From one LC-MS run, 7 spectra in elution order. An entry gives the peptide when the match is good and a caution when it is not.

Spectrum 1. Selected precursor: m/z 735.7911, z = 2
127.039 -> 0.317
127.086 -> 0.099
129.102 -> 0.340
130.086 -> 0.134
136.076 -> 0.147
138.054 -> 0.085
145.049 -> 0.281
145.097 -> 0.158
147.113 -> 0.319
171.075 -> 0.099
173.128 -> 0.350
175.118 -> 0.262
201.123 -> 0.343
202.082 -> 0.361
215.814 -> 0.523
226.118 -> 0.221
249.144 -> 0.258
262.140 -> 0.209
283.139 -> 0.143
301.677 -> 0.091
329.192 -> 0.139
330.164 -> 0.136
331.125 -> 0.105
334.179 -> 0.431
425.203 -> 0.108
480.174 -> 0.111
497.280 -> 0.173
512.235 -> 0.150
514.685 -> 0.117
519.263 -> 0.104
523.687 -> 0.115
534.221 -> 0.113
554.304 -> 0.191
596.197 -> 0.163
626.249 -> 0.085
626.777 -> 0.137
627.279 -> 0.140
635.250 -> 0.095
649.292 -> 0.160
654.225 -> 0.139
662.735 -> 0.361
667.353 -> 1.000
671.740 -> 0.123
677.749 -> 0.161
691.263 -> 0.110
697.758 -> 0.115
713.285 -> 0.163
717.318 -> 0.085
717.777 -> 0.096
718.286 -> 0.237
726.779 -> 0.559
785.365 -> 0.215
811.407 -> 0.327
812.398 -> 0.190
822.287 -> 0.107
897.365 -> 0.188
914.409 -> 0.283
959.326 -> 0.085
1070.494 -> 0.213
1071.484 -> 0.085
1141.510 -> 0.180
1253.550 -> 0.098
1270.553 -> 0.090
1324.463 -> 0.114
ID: SNEENPEHSYDK, carrying a sodium ion in place of a proton (+21.982 Da) at an undetermined site
Confidence: strong
Lower-ranked matches: nothing close
Marked peaks: precursor-H2O 2+ (726.779); b2 (202.082); b11 2+ (662.735); y1-H2O (129.102); y1 (147.113); y2 (262.140); b5 (596.197); y5 (649.292); y4 (512.235); Imm-Y (136.076); b11-NH3 2+ (654.225); y1-NH3 (130.086); b9-H2O 2+ (514.685); b9 2+ (523.687); b11 (1324.463); b8 2+ (480.174); y3 (425.203); b7 (822.287); b3 (331.125); y10 2+ (635.250); y10-H2O 2+ (626.249)

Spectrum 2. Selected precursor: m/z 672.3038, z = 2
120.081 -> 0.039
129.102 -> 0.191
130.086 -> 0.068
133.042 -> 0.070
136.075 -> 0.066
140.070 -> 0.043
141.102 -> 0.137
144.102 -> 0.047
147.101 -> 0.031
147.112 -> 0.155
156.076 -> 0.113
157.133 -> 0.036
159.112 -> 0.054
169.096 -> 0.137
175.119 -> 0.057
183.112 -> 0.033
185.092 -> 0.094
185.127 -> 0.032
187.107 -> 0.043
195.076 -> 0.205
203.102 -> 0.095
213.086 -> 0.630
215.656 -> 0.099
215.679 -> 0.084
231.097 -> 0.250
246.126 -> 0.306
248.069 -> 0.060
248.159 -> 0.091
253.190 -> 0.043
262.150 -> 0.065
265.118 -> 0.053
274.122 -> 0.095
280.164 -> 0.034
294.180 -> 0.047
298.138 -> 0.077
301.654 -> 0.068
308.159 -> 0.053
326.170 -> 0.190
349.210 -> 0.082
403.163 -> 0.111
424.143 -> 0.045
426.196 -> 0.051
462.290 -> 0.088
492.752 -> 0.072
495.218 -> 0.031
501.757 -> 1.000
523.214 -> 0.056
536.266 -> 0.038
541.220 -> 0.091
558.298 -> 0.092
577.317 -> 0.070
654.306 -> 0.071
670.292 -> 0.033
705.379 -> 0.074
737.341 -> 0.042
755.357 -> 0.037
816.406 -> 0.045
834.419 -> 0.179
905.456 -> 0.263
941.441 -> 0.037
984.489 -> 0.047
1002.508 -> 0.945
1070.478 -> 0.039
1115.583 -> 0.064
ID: unidentified

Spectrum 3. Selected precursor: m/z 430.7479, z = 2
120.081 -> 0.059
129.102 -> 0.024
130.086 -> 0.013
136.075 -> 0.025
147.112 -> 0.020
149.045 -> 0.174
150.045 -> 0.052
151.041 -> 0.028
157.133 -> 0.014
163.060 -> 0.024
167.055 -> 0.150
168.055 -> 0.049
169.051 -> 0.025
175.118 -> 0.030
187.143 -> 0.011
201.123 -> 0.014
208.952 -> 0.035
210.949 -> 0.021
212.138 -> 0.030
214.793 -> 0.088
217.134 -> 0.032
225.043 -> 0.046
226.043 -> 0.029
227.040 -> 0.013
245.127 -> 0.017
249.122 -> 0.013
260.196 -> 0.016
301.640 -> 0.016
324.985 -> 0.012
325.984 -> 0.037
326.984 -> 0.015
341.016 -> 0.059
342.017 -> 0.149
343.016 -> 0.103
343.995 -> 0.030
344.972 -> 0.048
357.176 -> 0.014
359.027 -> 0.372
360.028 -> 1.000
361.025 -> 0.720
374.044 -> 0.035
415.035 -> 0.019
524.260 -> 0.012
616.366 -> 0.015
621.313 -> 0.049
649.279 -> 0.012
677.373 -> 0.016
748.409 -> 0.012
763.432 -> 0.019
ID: PFINELK
Confidence: very weak
Lower-ranked matches: nothing close
Marked peaks: Imm-F (120.081); a2 (217.134); y1-H2O (129.102); y1 (147.112); y6 (763.432); b2 (245.127); y2 (260.196); y5 (616.366); y1-NH3 (130.086)

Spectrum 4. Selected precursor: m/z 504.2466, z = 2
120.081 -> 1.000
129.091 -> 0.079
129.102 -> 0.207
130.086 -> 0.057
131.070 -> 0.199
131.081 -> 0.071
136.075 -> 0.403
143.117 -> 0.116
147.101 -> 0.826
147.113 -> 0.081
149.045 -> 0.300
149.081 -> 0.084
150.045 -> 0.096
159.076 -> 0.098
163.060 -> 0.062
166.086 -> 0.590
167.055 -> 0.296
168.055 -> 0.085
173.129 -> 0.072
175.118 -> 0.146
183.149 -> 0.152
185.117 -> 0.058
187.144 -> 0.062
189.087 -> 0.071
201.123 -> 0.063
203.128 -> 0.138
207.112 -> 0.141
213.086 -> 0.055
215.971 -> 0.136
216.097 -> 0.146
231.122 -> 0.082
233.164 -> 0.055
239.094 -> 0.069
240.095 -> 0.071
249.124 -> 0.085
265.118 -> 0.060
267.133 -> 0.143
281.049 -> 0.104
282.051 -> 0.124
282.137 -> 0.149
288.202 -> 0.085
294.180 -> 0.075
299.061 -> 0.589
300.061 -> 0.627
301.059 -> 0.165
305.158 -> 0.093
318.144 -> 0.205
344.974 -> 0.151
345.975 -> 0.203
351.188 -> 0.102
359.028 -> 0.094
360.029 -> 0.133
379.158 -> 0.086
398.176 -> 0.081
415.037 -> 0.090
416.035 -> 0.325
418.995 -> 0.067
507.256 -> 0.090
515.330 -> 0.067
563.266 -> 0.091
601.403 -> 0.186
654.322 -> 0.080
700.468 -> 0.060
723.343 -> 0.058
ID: KSQYFSTF
Confidence: moderate
Lower-ranked matches: nothing close
Marked peaks: Imm-F (120.081); y1 (166.086); Imm-Y (136.075); y2 (267.133); b4 (507.256); internal-SQY (379.158); y2-H2O (249.124); b5 (654.322); b6-H2O (723.343)

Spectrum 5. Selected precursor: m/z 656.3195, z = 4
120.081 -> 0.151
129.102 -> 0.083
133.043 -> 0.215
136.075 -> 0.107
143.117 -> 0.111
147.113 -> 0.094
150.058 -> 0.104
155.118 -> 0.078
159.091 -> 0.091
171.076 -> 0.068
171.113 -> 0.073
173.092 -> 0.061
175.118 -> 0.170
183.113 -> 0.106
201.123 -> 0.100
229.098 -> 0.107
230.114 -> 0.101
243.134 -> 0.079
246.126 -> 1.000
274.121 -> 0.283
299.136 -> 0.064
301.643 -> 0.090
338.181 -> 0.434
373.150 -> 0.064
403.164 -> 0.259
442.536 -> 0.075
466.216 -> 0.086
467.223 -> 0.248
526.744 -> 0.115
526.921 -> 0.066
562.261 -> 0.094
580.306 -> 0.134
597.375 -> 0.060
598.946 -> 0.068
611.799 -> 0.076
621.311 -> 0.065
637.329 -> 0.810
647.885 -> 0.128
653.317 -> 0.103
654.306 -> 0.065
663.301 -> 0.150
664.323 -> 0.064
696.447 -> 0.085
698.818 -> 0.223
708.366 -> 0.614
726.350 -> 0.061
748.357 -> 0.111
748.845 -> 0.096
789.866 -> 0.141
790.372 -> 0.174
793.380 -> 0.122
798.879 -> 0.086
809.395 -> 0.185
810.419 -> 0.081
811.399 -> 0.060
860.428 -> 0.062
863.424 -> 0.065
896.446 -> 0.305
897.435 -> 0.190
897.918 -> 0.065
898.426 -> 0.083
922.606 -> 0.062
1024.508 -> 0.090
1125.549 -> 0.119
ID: C[+57.0215]LEVTAHEFTHAVTQSTAGLEYR selected as M+2
Confidence: very strong
Lower-ranked matches: nothing close
Modified residues: carbamidomethylation on C1
Molecular formula: C113H174N32O38S
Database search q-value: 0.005
Marked peaks: a2 (246.126); y5 (637.329); y6 (708.366); y2 (338.181); y8 (896.446); b2 (274.121); b3 (403.164); y3 (467.223); b12 2+ (698.818); a1 (133.043); b14-H2O 2+ M+1 (790.372); y1 (175.118); Imm-F (120.081); b11 2+ (663.301); b14-H2O 2+ (789.866); y4 (580.306); y10 (1125.549); internal-AV-CO (143.117); b13 2+ (748.357); Imm-Y (136.075); internal-VT-H2O (183.113); internal-TQ (230.114); internal-VT (201.123); y9 (1024.508); b12 3+ (466.216); b14 2+ (798.879); internal-LE (243.134); b11 3+ (442.536); internal-AV (171.113); internal-TA (173.092)

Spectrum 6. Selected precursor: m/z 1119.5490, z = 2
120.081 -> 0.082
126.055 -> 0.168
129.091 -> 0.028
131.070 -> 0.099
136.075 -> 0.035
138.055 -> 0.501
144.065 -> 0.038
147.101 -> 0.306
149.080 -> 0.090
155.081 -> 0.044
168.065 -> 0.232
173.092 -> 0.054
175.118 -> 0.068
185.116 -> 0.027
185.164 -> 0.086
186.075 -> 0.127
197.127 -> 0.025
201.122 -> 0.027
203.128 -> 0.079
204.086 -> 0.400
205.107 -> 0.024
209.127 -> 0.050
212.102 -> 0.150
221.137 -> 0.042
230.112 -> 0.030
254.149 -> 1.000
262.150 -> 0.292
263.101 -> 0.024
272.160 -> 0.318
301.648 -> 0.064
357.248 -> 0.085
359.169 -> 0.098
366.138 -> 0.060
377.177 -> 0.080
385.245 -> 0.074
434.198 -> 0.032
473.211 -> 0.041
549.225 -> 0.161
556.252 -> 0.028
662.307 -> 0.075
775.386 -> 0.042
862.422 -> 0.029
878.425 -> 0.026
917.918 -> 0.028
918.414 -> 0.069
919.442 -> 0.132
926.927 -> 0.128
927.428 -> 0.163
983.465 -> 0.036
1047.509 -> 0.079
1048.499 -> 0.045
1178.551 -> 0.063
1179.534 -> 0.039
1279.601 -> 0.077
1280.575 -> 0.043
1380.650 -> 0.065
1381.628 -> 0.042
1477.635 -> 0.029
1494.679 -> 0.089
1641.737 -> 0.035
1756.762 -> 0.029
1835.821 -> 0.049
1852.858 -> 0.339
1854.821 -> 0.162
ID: ATVIPNFNTTMQGSLLGDDSR selected as M+1
Confidence: very strong
Lower-ranked matches: nothing close
Modified residues: none
Molecular formula: C94H153N27O34S
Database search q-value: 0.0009
Marked peaks: b3-H2O (254.149); y17 (1852.858); b3 (272.160); y2 (262.150); y17 2+ M+1 (927.428); y5 (549.225); internal-PN (212.102); y9 (919.442); y17 2+ (926.927); y3-H2O (359.169); y14 (1494.679); a4 (357.248); Imm-F (120.081); y3 (377.177); y10 (1047.509); y12 (1279.601); y6 (662.307); b4 (385.245); y17-NH3 2+ (918.414); y1 (175.118); y13 (1380.650); y11 (1178.551); b2 (173.092); y17-NH3 (1835.821); b2-H2O (155.081); y7 (775.386); internal-PNFN (473.211); y18 2+ (983.465); y15 (1641.737); y14-NH3 (1477.635); y8 (862.422); y17-H2O 2+ (917.918); internal-TV (201.122)

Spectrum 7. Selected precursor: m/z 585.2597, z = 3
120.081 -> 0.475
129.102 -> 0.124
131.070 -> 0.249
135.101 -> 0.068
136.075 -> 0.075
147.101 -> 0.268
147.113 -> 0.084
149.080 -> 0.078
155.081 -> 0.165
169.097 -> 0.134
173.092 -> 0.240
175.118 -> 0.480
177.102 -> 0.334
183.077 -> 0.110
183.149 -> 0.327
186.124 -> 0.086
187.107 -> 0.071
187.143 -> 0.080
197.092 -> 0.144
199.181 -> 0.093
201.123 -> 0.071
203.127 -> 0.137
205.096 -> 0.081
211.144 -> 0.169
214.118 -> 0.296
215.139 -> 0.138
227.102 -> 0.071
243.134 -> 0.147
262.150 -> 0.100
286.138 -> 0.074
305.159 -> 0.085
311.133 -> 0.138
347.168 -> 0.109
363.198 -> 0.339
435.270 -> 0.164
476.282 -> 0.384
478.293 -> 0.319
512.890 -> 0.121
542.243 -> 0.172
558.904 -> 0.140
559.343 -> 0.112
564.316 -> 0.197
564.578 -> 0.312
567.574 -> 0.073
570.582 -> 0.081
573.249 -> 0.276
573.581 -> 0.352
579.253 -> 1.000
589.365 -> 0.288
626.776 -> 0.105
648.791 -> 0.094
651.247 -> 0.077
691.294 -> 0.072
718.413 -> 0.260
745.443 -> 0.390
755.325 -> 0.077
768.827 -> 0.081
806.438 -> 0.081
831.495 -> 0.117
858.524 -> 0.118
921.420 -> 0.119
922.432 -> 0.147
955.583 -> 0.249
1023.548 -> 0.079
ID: EAQESTYTLEELFR plus a calcium ion in place of two protons (+37.947 Da), site not determined
Confidence: weak
Lower-ranked matches: nothing close
Marked peaks: precursor-H2O 3+ (579.253); y1 (175.118); Imm-F (120.081); a2 (173.092); y4 (564.316); y13 3+ (542.243); y3 (435.270); b3-H2O (311.133); b2-H2O (183.077); y2-NH3 (305.159); y6 (806.438); y12-NH3 2+ (768.827); Imm-Y (136.075)

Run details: The protease used was trypsin. Acquisition: HCD on Q Exactive HF.